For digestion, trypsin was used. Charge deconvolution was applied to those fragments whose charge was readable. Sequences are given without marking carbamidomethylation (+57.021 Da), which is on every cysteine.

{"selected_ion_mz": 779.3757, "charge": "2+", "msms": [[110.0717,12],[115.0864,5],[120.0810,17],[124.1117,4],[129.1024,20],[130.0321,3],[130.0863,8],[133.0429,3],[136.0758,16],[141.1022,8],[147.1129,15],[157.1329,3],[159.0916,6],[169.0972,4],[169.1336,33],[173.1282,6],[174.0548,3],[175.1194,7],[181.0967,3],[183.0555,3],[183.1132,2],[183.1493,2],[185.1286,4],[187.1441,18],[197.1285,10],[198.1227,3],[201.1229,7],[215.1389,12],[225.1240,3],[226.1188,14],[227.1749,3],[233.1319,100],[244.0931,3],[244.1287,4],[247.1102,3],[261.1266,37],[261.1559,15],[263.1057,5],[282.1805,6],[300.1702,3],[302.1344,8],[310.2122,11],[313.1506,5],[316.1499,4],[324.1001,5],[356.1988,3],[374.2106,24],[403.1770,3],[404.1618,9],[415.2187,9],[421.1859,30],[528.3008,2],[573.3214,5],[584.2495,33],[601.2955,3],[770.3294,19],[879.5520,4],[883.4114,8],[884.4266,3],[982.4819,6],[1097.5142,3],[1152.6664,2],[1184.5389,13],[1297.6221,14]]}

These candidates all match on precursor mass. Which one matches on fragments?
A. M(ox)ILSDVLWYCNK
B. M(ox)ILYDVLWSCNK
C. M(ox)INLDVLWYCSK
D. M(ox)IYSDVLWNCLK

Option A, M(ox)ILSDVLWYCNK. Matched b and y ions by option: 12 for A, 7 for B, 3 for C and 3 for D.

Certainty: very high, 99%
Labelled peaks:
129.1024  y1-H2O
130.0863  y1-NH3
133.0429  imm. C(cam)
136.0758  imm. Y
147.1129  y1
159.0916  imm. W
173.1282  int. LS-CO
183.1132  int. LS-H2O
197.1285  b2-CH4SO
201.1229  int. LS
227.1749  int. IL
233.1319  a2
244.1287  y2-NH3
261.1266  b2
261.1559  y2
300.1702  int. LW
302.1344  int. SDV
310.2122  b3-CH4SO
316.1499  int. LSD
324.1001  int. YC
356.1988  b3-H2O
374.2106  b3
403.1770  y3-H2O
404.1618  y3-NH3
415.2187  int. LSDV
421.1859  y3
584.2495  y4
770.3294  y5
883.4114  y6
982.4819  y7
1097.5142  y8
1184.5389  y9
1297.6221  y10